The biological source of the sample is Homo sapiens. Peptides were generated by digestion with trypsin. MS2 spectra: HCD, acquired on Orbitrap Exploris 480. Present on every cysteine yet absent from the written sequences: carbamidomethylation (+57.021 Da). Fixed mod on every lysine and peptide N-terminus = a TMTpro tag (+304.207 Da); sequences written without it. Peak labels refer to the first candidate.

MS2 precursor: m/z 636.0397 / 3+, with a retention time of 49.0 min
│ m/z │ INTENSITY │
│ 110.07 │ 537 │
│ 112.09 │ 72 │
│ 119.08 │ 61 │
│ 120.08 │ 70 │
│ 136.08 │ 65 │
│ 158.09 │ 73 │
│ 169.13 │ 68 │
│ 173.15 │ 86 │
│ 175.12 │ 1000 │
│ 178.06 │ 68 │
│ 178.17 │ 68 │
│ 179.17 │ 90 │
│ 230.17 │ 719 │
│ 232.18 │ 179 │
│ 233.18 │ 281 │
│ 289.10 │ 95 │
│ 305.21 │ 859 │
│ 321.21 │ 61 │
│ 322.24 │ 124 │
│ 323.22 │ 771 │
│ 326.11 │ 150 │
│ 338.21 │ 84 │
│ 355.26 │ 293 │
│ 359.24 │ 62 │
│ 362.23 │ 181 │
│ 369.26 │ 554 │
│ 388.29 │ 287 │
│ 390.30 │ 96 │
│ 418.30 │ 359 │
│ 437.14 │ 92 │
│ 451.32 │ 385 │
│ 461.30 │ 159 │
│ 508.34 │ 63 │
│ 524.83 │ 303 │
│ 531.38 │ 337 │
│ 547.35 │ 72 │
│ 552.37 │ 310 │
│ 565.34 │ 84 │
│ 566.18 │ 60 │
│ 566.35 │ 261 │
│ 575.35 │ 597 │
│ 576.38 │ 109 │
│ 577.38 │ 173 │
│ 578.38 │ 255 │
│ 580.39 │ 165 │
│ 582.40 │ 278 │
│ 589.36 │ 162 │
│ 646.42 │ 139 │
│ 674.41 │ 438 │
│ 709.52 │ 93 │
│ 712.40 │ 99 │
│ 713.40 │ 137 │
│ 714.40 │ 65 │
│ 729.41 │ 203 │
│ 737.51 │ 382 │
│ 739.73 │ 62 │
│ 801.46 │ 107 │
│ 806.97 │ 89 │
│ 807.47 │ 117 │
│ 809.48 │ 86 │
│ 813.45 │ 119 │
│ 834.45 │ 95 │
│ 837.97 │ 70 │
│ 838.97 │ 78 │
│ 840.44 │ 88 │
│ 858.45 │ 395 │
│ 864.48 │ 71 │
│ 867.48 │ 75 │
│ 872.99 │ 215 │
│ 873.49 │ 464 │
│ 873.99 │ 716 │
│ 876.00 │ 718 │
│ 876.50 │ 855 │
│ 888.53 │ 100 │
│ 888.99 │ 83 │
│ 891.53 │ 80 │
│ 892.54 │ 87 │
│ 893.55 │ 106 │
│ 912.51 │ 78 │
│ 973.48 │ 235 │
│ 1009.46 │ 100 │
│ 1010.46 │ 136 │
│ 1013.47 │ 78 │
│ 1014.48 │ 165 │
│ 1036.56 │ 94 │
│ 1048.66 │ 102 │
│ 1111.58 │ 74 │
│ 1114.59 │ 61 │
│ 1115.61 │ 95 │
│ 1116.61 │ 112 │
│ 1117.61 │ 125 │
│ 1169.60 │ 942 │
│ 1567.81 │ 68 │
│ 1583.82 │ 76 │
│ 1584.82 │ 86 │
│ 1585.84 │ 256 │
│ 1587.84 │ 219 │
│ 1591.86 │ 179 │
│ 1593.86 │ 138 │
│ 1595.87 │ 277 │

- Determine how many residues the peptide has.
  Length: 8 residues.

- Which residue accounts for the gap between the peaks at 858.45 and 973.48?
  That is a gap of 115.03, so it matches aspartate (D) (residue mass 115.03).

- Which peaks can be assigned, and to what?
  566.35 is y2 +KD, 729.41 is y3 +Y, 858.45 is y4 +E, 973.48 is y5 +D, 1169.60 is y7 +PV, 737.51 is b1 +K, 369.26 is b1(2+), 1048.66 is b4 +PVD, 524.83 is b4(2+), 589.36 is b5(2+) +E, 840.44 is y4-H2O, 709.52 is a1, 136.08 is imm(Y), 305.21 is tag ion

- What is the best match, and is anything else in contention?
  KPVDEYKD
Confidence: confident

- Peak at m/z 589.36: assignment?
  m/z 589.36, ion b5(2+), the first 5 residues (KPVDE), charge 2+.

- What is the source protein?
  Serotransferrin (TF, P02787), residues 252 to 259.

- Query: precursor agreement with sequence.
  The theoretical m/z is 636.0416, which gives an error of -3.0 ppm.

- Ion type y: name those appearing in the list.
  y2, y3, y4, y5 and y7.